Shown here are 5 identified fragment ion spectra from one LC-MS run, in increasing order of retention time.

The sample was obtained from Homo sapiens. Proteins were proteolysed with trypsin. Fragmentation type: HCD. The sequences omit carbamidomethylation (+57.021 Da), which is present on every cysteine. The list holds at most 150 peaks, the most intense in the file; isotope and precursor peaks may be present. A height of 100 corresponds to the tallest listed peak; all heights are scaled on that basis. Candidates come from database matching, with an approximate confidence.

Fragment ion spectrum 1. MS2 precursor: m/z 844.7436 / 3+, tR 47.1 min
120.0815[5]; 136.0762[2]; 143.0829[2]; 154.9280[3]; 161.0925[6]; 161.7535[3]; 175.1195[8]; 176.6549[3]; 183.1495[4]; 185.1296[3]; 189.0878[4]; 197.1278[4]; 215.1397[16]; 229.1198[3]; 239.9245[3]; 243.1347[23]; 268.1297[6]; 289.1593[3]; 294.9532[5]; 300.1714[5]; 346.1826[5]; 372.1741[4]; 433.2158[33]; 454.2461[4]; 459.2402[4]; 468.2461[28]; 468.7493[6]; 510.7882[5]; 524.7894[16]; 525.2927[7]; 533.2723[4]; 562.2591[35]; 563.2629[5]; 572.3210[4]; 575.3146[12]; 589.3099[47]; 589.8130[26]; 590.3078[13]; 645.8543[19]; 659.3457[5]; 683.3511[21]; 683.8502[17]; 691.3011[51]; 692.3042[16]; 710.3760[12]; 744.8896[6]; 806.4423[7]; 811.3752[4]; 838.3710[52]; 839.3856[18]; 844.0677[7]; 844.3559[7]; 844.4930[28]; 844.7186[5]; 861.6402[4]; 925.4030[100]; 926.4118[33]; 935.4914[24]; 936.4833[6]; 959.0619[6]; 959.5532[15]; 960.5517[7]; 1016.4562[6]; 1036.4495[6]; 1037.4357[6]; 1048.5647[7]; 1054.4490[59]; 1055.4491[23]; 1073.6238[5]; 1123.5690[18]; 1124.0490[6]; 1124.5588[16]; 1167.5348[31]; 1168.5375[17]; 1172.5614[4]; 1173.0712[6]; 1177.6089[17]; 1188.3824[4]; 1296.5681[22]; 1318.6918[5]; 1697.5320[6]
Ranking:
#1 TSPPPKEGTVEIELESFEESGNR [99%]
Organism: Homo sapiens
Neutral mass: 2531.209 Da
Order taken from the database: T1-S2, P4-E11
Peak assignments: F immonium = 120.08, a2 = 161.09, y1 = 175.12, b2 = 189.09, EI-CO internal = 215.14, VE internal = 229.12, EI internal = 243.13, b3-H2O = 268.13, y2 = 289.16, y3 = 346.18, y4 = 433.22, y5 = 562.26, y5 isotope = 563.26, b13++ = 683.35, b13++ isotope = 683.85, y6 = 691.30, y6 isotope = 692.30, y7 = 838.37, y8 = 925.40, y8 isotope = 926.41, y9-H2O = 1036.45, y9 = 1054.45, y9 isotope = 1055.45, b11 = 1123.57, y20++ = 1124.05, y10 = 1167.53, y10 isotope = 1168.54, y21++ = 1172.56, y21++ isotope = 1173.07, y11 = 1296.57

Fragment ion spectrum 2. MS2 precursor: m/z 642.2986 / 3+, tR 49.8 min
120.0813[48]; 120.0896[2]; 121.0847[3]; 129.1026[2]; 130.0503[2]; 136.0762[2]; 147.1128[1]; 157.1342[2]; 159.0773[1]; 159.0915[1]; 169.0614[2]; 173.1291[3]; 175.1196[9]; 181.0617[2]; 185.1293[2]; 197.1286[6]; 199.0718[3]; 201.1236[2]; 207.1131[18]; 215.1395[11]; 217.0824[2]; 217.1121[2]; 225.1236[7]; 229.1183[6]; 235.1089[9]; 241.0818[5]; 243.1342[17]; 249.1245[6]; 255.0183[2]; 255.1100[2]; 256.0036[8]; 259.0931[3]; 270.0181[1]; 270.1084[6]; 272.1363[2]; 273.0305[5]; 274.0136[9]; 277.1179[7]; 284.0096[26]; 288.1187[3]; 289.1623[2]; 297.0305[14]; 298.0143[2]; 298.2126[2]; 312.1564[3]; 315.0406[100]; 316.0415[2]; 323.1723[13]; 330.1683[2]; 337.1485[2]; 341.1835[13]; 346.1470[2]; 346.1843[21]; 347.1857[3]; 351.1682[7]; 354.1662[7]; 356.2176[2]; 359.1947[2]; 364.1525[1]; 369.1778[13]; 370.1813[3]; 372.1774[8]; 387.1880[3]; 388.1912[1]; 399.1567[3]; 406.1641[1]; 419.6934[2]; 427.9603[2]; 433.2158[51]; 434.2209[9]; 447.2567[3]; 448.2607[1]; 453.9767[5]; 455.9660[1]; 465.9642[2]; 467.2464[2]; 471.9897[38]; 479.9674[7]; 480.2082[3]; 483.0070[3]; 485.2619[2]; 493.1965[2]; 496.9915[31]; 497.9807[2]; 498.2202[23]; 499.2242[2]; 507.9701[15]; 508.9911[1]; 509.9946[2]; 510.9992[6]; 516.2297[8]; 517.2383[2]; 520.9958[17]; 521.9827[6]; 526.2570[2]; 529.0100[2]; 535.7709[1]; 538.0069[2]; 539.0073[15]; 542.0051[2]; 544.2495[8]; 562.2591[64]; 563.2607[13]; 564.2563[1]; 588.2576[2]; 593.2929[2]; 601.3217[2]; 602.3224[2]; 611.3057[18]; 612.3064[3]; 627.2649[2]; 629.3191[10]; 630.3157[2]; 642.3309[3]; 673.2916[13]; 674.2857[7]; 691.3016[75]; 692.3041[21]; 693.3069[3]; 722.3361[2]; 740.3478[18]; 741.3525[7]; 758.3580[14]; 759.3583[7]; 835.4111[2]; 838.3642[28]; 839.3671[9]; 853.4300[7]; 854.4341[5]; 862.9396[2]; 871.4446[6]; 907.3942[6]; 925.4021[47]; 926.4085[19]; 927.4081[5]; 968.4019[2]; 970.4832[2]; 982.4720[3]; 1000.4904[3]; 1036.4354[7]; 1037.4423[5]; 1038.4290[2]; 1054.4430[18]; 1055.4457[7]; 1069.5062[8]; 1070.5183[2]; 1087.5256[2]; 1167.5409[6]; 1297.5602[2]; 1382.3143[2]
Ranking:
#1 EGTVEIELESFEESGNR [99%]
Organism: Homo sapiens
Neutral mass: 1923.874 Da
Order taken from the database: E1-T3
Peak assignments: F immonium = 120.08, F immonium isotope = 121.08, a2 = 159.08, b2-H2O = 169.06, TV-CO internal = 173.13, y1 = 175.12, ES-H2O internal = 199.07, TV internal = 201.12, SF-CO internal = 207.11, EI-CO internal = 215.14, ES internal = 217.08, y4++ = 217.11, EI-H2O internal = 225.12, VE internal = 229.12, SF internal = 235.11, EE-H2O internal = 241.08, EI internal = 243.13, FE-CO internal = 249.12, EE internal = 259.09, b3-H2O = 270.11, y2-NH3 = 272.14, FE internal = 277.12, b3 = 288.12, y2 = 289.16, TVE-H2O internal = 312.16, TVE internal = 330.17, y6-H2O++ = 337.15, y3 = 346.18, y3 isotope = 347.19, EIE-H2O internal = 354.17, IEL internal = 356.22, a4 = 359.19, ESF internal = 364.15, b4-H2O = 369.18, b4-H2O isotope = 370.18, EIE internal = 372.18, b4 = 387.19, b4 isotope = 388.19, FEE internal = 406.16, y7++ = 419.69, y4 = 433.22, y4 isotope = 434.22, EIEL internal = 485.26, ESFE internal = 493.20, b5-H2O = 498.22, b5-H2O isotope = 499.22, b5 = 516.23, y5-H2O = 544.25, y5 = 562.26, y5 isotope = 563.26, a6 = 601.32, b6-H2O = 611.31, b6-H2O isotope = 612.31, b6 = 629.32, y6-H2O = 673.29, y6 = 691.30, y6 isotope = 692.30, y6 2nd isotope = 693.31, b7-H2O = 740.35, b7-H2O isotope = 741.35, b7 = 758.36, b7 isotope = 759.36, y7 = 838.36, y7 isotope = 839.37, b8-H2O = 853.43, b8-H2O isotope = 854.43, b8 = 871.44, y8-H2O = 907.39, y8 = 925.40, y8 isotope = 926.41, y8 2nd isotope = 927.41, b9-H2O = 982.47, b9 = 1000.49, y9-H2O = 1036.44, y9-H2O isotope = 1037.44, y9 = 1054.44, y9 isotope = 1055.45, b10-H2O = 1069.51, b10-H2O isotope = 1070.52, b10 = 1087.53, y10 = 1167.54

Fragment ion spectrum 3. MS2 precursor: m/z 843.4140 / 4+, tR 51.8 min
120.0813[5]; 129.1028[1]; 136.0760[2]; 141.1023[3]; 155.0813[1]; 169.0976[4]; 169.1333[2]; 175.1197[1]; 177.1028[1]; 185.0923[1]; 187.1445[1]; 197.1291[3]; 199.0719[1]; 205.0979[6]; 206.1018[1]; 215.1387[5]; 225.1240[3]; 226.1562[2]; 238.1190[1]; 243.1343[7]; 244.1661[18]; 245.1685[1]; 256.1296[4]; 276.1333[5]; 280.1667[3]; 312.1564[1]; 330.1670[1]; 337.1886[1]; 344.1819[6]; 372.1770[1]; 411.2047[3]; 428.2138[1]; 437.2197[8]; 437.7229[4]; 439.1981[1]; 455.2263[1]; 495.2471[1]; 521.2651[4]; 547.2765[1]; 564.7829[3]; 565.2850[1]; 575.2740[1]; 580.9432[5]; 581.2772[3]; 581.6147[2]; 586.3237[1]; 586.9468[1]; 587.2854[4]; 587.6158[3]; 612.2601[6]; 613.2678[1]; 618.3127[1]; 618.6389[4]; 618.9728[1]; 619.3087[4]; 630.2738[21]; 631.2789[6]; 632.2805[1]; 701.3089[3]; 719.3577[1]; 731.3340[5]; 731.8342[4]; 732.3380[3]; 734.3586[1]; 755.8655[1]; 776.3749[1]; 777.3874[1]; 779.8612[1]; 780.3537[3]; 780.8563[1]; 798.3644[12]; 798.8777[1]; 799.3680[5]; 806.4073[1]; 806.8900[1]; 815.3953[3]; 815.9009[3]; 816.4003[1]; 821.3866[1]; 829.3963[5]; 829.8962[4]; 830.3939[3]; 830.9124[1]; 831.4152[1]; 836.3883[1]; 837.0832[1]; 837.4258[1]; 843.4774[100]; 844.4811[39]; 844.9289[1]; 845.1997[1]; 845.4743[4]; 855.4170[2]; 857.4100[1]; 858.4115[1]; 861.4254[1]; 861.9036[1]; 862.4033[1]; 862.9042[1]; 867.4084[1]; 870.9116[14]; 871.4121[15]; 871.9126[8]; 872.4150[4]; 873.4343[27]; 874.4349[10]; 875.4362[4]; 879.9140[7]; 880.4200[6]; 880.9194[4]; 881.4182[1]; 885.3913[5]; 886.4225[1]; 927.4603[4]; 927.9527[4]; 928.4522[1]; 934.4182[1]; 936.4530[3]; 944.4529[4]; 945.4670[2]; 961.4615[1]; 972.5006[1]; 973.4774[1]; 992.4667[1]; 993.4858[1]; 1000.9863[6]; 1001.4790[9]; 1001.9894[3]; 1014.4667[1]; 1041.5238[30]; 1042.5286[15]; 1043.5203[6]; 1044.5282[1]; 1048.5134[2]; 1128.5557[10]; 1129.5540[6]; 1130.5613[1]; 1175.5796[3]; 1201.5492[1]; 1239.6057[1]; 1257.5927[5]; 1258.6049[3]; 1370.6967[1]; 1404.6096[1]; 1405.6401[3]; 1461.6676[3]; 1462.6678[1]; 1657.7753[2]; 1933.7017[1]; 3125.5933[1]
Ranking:
#1 FGAYMQVHIQNDGPVTIELESPAPGTATSDPK [99%]
Organism: Homo sapiens
Neutral mass: 3369.627 Da
Order taken from the database: F1-G2, M5-H8, I9-Q10, N11-D12, T28-D30, P31-K32
Peak assignments: F immonium = 120.08, y1-H2O = 129.10, Y immonium = 136.08, PA-CO internal = 141.10, GP internal = 155.08, PA internal = 169.10, PV-CO internal = 169.13, a2 = 177.10, SP internal = 185.09, TI-CO internal = 187.14, PV internal = 197.13, b2 = 205.10, b2 isotope = 206.10, TI internal = 215.14, IE-H2O internal = 225.12, y2-H2O = 226.16, SPA-H2O internal = 238.12, IE internal = 243.13, y2 = 244.17, y2 isotope = 245.17, SPA internal = 256.13, b3 = 276.13, LES-H2O internal = 312.16, LES internal = 330.17, TIE internal = 344.18, ELE internal = 372.18, a4 = 411.20, y4-H2O = 428.21, y9++ = 437.22, y9++ isotope = 437.72, b4 = 439.20, y11++ = 521.27, y5 = 547.28, y12++ = 564.78, y12++ isotope = 565.29, y6 = 618.31, y7 = 719.36, b13++ = 731.33, b13++ isotope = 731.83, b13++ 2nd isotope = 732.34, y8 = 776.37, b14++ = 779.86, b7-NH3 = 780.35, b15++ = 829.40, b15++ isotope = 829.90, b15++ 2nd isotope = 830.39, y9-H2O = 855.42, b16-H2O++ = 870.91, b16-H2O++ isotope = 871.41, b16-H2O++ 2nd isotope = 871.91, b16-H2O++ 3rd isotope = 872.42, y9 = 873.43, y9 isotope = 874.43, y9 2nd isotope = 875.44, b16++ = 879.91, b16++ isotope = 880.42, b16++ 2nd isotope = 880.92, b16++ 3rd isotope = 881.42, y10-NH3 = 927.46, b8 = 934.42, b17++ = 936.45, y10 = 944.45, b18-NH3++ = 992.47, b18++ = 1000.99, b18++ isotope = 1001.48, b18++ 2nd isotope = 1001.99, y11 = 1041.52, y11 isotope = 1042.53, b19-H2O++ = 1048.51, y12 = 1128.56, y12 isotope = 1129.55, y12 2nd isotope = 1130.56, b10 = 1175.58, y13-H2O = 1239.61, y13 = 1257.59, y13 isotope = 1258.60, y14 = 1370.70, b12 = 1404.61, b13 = 1461.67, b13 isotope = 1462.67, b15 = 1657.78

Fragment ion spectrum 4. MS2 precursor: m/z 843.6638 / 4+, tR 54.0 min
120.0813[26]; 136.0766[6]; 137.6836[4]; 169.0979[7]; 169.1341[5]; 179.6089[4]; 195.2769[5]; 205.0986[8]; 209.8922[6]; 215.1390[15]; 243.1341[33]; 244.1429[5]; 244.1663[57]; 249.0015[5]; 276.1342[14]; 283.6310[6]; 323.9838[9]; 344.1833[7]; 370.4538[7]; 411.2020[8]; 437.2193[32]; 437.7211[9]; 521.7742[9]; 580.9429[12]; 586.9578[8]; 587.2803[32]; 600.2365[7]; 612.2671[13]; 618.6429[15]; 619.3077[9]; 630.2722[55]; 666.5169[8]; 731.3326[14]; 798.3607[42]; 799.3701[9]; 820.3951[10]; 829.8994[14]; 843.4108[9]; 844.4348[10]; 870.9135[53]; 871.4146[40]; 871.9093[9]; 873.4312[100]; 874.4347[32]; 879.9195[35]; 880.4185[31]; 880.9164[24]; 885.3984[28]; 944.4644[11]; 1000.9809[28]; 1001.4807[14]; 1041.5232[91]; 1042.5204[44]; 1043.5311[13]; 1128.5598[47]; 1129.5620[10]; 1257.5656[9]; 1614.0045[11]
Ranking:
#1 FGAYMQVHIQNDGPVTIELESPAPGTATSDPK with an M+1 precursor [90%]
Organism: Homo sapiens
Neutral mass: 3370.626 Da (M+1 peak)
Order taken from the database: F1-G2, Y4-G13, P14-T16, I17-E18, L19-E20, P24-D30, P31-K32
Peak assignments: F immonium = 120.08, Y immonium = 136.08, PA internal = 169.10, b2 = 205.10, TI internal = 215.14, IE internal = 243.13, y2 = 244.17, b3 = 276.13, TIE internal = 344.18, y9++ = 437.22, y9++ isotope = 437.72, b13++ = 731.33, b15-H2O++ = 820.40, prec++++ = 843.41, b16-H2O++ = 870.91, b16-H2O++ isotope = 871.41, b16-H2O++ 2nd isotope = 871.91, y9 = 873.43, y9 isotope = 874.43, b16++ = 879.92, b16++ isotope = 880.42, b16++ 2nd isotope = 880.92, y10 = 944.46, b18++ = 1000.98, b18++ isotope = 1001.48, y11 = 1041.52, y11 isotope = 1042.52, y11 2nd isotope = 1043.53, y12 = 1128.56, y12 isotope = 1129.56

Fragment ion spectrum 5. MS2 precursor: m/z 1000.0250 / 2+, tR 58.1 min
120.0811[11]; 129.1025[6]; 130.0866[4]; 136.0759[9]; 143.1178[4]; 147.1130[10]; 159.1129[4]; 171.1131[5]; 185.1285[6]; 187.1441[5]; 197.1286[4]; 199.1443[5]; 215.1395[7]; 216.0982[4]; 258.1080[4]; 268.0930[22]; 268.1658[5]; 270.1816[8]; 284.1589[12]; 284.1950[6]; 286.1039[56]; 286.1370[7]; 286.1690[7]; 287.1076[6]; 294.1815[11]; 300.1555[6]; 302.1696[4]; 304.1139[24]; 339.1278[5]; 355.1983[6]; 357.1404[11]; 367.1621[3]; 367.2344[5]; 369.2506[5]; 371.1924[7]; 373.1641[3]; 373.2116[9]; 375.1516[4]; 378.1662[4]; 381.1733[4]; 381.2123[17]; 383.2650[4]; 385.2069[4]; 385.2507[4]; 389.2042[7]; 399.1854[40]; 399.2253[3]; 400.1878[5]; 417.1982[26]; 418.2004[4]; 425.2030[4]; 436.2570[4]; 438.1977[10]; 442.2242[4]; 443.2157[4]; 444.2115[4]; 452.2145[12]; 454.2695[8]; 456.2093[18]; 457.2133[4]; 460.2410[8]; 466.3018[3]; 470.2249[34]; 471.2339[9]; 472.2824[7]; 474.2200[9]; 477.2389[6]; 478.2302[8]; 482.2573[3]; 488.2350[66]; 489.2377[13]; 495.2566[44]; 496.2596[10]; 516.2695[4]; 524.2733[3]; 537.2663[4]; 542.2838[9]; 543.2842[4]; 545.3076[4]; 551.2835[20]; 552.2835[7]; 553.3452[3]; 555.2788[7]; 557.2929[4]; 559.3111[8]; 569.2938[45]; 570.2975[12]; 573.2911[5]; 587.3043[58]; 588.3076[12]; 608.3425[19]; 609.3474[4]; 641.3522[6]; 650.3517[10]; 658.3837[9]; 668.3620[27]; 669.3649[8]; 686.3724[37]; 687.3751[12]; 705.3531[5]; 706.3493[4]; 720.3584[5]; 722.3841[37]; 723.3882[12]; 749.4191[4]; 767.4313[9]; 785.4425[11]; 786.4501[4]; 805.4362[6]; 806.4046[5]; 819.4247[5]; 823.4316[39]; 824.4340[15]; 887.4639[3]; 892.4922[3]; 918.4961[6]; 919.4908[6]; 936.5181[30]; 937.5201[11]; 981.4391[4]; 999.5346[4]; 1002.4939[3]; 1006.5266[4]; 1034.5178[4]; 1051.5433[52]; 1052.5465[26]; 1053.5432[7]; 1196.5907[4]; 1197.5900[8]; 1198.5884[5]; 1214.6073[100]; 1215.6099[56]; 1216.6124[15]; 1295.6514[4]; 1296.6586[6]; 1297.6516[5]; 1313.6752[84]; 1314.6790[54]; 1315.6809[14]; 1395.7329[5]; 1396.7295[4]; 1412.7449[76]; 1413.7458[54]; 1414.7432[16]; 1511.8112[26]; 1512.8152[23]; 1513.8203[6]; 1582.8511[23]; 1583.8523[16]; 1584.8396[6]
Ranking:
#1 DSTIAVVVYDITNINSFK [99%]
Organism: Homo sapiens
Neutral mass: 1998.035 Da
Order taken from the database: D1-T3
Peak assignments: F immonium = 120.08, y1-H2O = 129.10, y1-NH3 = 130.09, Y immonium = 136.08, AV-CO internal = 143.12, y1 = 147.11, AV internal = 171.11, IA internal = 185.13, TI-CO internal = 187.14, TI-H2O internal = 197.13, VV internal = 199.14, TI internal = 215.14, TN internal = 216.10, AVV internal = 270.18, STI-H2O internal = 284.16, IAV internal = 284.20, b3-H2O = 286.10, b3-H2O isotope = 287.11, y2 = 294.18, STI internal = 302.17, b3 = 304.11, AVVV internal = 369.25, STIA internal = 373.21, VYD internal = 378.17, y3 = 381.21, IAVV internal = 383.27, a4 = 389.20, b4-H2O = 399.19, b4-H2O isotope = 400.19, b4 = 417.20, b4 isotope = 418.20, DITN internal = 444.21, a5 = 460.24, b5-H2O = 470.22, y4-NH3 = 478.23, b5 = 488.24, b5 isotope = 489.24, y4 = 495.26, y4 isotope = 496.26, a6 = 559.31, b6-H2O = 569.29, b6-H2O isotope = 570.30, b6 = 587.30, b6 isotope = 588.31, y5 = 608.34, y5 isotope = 609.35, b7-H2O = 668.36, b7-H2O isotope = 669.36, b7 = 686.37, b7 isotope = 687.38, y6-NH3 = 705.35, y6 = 722.38, y6 isotope = 723.39, b8-H2O = 767.43, b8 = 785.44, b8 isotope = 786.45, y7-NH3 = 806.40, y7 = 823.43, y7 isotope = 824.43, y8 = 936.52, y8 isotope = 937.52, y9-NH3 = 1034.52, y9 = 1051.54, y9 isotope = 1052.55, y9 2nd isotope = 1053.54, y10-H2O = 1196.59, y10-NH3 = 1197.59, y10-NH3 isotope = 1198.59, y10 = 1214.61, y10 isotope = 1215.61, y10 2nd isotope = 1216.61, y11-NH3 = 1296.66, y11-NH3 isotope = 1297.65, y11 = 1313.68, y11 isotope = 1314.68, y11 2nd isotope = 1315.68, y12 = 1412.74, y12 isotope = 1413.75, y12 2nd isotope = 1414.74, y13 = 1511.81, y13 isotope = 1512.82, y13 2nd isotope = 1513.82, y14 = 1582.85, y14 isotope = 1583.85